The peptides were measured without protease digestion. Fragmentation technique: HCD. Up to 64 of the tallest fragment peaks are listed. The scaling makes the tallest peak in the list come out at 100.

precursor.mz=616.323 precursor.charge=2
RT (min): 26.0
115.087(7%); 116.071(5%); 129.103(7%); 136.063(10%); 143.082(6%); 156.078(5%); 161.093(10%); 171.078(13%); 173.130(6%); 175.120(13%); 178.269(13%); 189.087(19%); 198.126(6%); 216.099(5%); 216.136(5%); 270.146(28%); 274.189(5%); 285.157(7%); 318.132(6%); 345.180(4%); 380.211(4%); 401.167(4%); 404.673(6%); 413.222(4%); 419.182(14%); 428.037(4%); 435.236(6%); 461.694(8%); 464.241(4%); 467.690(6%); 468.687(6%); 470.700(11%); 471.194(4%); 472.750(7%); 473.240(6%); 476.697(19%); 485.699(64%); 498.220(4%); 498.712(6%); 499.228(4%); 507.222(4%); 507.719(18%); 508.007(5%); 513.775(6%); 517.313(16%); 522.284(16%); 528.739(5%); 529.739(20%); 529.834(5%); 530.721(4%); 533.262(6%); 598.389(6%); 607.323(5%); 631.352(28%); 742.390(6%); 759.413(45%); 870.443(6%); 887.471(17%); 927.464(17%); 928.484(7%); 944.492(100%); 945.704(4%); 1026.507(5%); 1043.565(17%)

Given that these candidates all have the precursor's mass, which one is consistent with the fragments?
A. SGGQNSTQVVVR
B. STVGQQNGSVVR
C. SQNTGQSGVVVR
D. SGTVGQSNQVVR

(B)
Matched ions (b and y): 2 for A, 14 for B, 3 for C and 4 for D.

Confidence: 99%
Labelled peaks: 944.492 y9 | 759.413 y7 | 631.352 y6 | 270.146 b3-H2O | 189.087 b2 | 1043.565 y10 | 927.464 y9-NH3 | 887.471 y8 | 522.284 y10++ | 517.313 y5 | 171.078 b2-H2O | 175.120 y1 | 161.093 a2 | 285.157 int(VGQ) | 472.750 y9++ | 742.390 y7-NH3 | 435.236 y8-H2O++ | 513.775 y10-NH3++ | 870.443 y8-NH3 | 473.240 b5 | 607.323 prec-H2O++ | 274.189 y2 | 464.241 y9-NH3++ | 380.211 y7++ | 345.180 b4